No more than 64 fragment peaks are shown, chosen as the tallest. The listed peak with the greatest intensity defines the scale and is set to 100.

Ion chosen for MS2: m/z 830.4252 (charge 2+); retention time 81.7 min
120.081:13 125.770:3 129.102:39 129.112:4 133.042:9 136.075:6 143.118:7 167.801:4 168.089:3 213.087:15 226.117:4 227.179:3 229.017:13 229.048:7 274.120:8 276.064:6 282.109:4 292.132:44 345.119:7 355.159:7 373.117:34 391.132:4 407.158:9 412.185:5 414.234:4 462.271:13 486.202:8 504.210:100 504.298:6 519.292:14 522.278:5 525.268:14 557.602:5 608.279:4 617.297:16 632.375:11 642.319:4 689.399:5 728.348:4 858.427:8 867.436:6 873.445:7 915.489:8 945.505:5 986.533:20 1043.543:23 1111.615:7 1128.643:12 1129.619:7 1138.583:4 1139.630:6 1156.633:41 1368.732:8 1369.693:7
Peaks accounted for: 292.132 (y2), 407.158 (y3), 504.210 (y4), 617.297 (y5), 519.292 (b5), 632.375 (b6), 689.399 (b7), 915.489 (b9), 1043.543 (b10), 522.278 (b10²⁺), 1156.633 (b11), 274.120 (y2-H2O), 486.202 (y4-H2O), 143.118 (a2), 1128.643 (a11), 213.087 (internal-PD), 276.064 (internal-DC(+57.02)), 355.159 (internal-PEQ), 373.117 (internal-PDC(+57.02)), 412.185 (internal-GPEQ), 462.271 (internal-KGYL), 133.042 (immonium C(cam)), 136.075 (immonium Y)
Assignment: AVKGYLGPEQLPDC(+57.02)L (99%)
Modified residues: carbamidomethylation on C14
Elemental formula: C74H118N18O23S
Error: +1.2 ppm
Matched intensity: 63%
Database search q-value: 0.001
From protein: Malate dehydrogenase, mitochondrial (MDH2, P40926)
Measured neutral mass: 1658.836 Da
Termini: one end was not made by the enzyme
Order not fixed by the main ion series: A1-Y5, P8-E9, C14-L15

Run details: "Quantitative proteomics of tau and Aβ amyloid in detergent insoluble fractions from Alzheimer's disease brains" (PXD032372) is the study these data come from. The sample was taken from Homo sapiens. Experimental condition: material: frontal cortex; clinical group: Alzheimer's disease. The sample was digested using Lys-N. These are HCD spectra acquired on Orbitrap Eclipse.